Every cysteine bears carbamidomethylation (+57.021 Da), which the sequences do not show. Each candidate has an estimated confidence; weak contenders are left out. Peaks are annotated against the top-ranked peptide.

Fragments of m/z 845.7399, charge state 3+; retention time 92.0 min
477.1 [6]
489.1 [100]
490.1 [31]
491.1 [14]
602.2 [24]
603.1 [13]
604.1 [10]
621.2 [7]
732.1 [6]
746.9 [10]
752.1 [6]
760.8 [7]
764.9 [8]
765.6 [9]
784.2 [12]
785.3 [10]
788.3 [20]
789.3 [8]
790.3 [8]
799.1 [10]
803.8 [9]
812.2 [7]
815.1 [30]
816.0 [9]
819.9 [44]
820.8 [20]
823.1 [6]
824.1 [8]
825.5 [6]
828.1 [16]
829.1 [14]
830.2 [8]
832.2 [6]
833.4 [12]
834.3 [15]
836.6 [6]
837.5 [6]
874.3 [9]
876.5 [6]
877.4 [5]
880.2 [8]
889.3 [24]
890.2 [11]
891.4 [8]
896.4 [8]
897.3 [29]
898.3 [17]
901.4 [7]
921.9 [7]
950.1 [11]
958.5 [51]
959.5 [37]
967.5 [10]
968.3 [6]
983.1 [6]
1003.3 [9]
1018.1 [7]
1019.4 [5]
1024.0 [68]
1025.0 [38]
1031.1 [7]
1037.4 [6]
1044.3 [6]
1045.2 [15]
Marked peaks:
| m/z | ion |
|---|---|
| 489.1 | y4 |
| 602.2 | y5 |
| 788.3 | y6 |
| 889.3 | y7 |
| 819.9 | y14 2+ |
| 876.5 | y15 2+ |
| 621.2 | b5 |
| 784.2 | b6 |
| 897.3 | b7 |
| 1044.3 | b8 |
| 874.3 | b15 2+ |
| 967.5 | b16 2+ |
| 1024.0 | b17 2+ |
| 490.1 | y4 M+1 |
| 789.3 | y6 M+1 |
| 890.2 | y7 M+1 |
| 898.3 | b7 M+1 |
Peptide candidates:
#1 YFNPVYLFDEGSTITWIPCGR | strong, 90%
PTMs: only the fixed ones
Molecular formula: C119H167N27O33S
Matched intensity: 44%
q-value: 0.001
Precursor neutral mass: 2534.198 Da
Residues whose order the peaks leave open: Y1-V5, D9-I14, P18-R21

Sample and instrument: The proteins were cleaved with trypsin. Peptides were fragmented with CID. The fragment scans are low resolution (about ±0.5 m/z).